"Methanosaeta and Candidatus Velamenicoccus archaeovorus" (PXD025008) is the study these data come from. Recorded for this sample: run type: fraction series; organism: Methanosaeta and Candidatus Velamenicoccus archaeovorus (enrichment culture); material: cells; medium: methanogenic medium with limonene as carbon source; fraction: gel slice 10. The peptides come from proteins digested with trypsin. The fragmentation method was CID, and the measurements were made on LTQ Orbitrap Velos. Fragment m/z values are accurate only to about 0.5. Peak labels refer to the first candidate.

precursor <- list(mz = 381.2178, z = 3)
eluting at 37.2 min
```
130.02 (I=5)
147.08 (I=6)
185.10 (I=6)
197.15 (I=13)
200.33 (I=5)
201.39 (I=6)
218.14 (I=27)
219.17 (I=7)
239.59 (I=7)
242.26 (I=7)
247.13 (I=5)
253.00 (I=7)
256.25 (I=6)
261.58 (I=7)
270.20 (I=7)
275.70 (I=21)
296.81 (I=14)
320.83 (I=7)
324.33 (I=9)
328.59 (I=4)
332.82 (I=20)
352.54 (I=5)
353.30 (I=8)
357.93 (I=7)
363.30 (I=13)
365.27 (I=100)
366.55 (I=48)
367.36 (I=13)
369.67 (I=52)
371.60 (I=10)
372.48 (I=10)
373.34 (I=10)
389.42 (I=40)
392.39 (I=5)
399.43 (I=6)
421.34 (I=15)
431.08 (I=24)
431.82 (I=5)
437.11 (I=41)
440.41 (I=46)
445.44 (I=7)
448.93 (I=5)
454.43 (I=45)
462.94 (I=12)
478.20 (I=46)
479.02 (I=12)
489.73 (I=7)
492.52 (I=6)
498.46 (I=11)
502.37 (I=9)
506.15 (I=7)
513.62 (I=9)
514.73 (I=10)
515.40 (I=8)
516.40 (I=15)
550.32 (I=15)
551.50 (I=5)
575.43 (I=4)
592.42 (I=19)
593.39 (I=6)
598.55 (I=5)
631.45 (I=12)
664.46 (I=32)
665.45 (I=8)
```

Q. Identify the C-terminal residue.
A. Lysine [K].

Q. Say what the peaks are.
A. 147.08 y1; 218.14 y2; 275.70 b5^2; 296.81 y5^2; 332.82 b6^2; 365.27 y3; 389.42 b7^2; 421.34 b4; 462.94 b8^2; 478.20 y4; 479.02 y4 13C; 498.46 b9^2; 550.32 b5; 551.50 b5 13C; 592.42 y5; 593.39 y5 13C; 664.46 b6; 665.45 b6 13C

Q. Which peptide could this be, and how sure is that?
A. AHIVENLFAK, 99%

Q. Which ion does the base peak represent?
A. The identity of the m/z 365.27 peak is y3: the last 3 residues (FAK), charge 1+.

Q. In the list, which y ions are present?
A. y1, y2, y3, y4 and y5.

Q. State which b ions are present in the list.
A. b4, b5, b6, b7, b8 and b9.